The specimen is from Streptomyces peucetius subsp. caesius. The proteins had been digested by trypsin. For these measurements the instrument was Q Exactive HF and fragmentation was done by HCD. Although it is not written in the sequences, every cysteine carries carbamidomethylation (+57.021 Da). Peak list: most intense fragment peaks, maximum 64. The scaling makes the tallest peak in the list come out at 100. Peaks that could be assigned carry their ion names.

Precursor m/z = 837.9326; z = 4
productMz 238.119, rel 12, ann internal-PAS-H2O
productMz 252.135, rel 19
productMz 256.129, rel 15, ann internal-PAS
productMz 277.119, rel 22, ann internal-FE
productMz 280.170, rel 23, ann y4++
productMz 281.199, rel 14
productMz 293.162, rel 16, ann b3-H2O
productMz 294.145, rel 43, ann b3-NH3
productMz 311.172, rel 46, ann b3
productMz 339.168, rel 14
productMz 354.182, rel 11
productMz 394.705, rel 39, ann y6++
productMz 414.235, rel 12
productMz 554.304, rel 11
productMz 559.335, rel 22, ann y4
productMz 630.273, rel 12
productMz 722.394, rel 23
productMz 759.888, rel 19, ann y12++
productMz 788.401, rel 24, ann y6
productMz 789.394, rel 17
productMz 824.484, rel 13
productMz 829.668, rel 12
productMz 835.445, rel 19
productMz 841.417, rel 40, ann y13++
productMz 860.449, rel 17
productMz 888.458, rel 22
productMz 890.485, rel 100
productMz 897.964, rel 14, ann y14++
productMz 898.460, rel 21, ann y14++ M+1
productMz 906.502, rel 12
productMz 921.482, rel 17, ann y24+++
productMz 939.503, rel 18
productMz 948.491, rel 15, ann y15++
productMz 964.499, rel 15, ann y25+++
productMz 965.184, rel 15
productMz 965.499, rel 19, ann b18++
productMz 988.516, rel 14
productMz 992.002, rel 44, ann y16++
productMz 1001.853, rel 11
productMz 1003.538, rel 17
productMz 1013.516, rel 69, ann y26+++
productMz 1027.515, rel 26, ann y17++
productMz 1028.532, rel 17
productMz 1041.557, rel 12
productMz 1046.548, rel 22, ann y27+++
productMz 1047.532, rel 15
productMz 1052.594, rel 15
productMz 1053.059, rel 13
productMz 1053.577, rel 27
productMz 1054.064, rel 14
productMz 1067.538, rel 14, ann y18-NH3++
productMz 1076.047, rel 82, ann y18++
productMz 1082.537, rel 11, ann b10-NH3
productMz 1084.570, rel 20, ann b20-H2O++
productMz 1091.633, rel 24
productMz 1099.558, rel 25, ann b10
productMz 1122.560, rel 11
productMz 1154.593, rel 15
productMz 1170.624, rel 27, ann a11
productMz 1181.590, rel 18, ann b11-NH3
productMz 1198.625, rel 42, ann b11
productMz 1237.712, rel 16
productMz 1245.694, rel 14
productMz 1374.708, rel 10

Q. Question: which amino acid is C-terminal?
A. R, arginine.

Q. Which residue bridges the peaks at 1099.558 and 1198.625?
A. Delta = 99.067; match: valine (V) (residue mass 99.068).

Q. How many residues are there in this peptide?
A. Peptide length = 29 residues.

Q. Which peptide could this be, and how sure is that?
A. NPVFEALRDGVPASTLYVQQFIDNDERVR
ID confidence: 0.99

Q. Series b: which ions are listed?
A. b3, b10, b11 and b18.

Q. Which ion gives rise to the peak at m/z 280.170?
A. mz=280.170; ion=y4++; description=the last 4 residues (ERVR), charge 2+

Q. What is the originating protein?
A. 23S rRNA (Guanosine(2251)-2'-O)-methyltransferase RlmB (rlmB, A0ABY6IAR7), residues 79 to 107.

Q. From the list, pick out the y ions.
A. y4, y6, y12, y13, y14, y15, y16, y17, y18, y24, y25, y26 and y27.